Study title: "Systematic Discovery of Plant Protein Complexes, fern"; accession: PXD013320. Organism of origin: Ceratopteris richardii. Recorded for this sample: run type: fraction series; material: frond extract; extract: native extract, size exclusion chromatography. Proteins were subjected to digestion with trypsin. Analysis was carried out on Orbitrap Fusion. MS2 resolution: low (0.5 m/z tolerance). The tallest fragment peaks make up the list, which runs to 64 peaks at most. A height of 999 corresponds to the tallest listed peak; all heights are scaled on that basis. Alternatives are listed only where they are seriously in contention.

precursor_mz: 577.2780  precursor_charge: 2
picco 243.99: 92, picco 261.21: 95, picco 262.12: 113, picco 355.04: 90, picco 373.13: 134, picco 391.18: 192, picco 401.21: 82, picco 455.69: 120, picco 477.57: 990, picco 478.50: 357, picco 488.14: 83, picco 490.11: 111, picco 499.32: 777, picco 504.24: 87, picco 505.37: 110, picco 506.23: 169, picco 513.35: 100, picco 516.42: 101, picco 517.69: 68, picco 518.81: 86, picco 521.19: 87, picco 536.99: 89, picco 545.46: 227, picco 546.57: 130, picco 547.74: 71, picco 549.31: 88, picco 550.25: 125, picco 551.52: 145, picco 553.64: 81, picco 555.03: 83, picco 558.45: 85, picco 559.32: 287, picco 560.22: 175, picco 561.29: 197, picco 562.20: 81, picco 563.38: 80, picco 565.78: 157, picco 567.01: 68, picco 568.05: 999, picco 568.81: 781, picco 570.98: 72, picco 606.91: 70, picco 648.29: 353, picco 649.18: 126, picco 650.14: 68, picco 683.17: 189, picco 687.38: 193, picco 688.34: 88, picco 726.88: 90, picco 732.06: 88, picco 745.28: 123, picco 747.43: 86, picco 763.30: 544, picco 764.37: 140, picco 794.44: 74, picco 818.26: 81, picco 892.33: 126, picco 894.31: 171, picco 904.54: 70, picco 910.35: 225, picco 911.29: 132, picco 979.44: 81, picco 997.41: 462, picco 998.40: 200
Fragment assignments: 568.05 = precursor-H2O 2+; 499.32 = y9 2+; 763.30 = y7; 997.41 = y9; 648.29 = y6; 910.35 = y8; 998.40 = y9 isotope; 561.29 = y5; 391.18 = y3 or b4; 506.23 = b5; 764.37 = y7 isotope; 373.13 = b4-H2O or y3-H2O; 911.29 = y8 isotope; 892.33 = b9; 649.18 = y6 isotope; 745.28 = b8-H2O or y7-H2O; 455.69 = y8 2+; 262.12 = y2; 504.24 = y4; 488.14 = b5-H2O; 979.44 = b10; 562.20 = y5 isotope
Candidate sequences:
1. GVSFDSGIESR (99%)
Formula: C48H76N14O19
Theoretical neutral mass: 1152.5411 Da
Error: +0.3 ppm
Matched intensity: 46%
Backbone bonds with an ion: 8 of 10
Observed mass: 1152.541 Da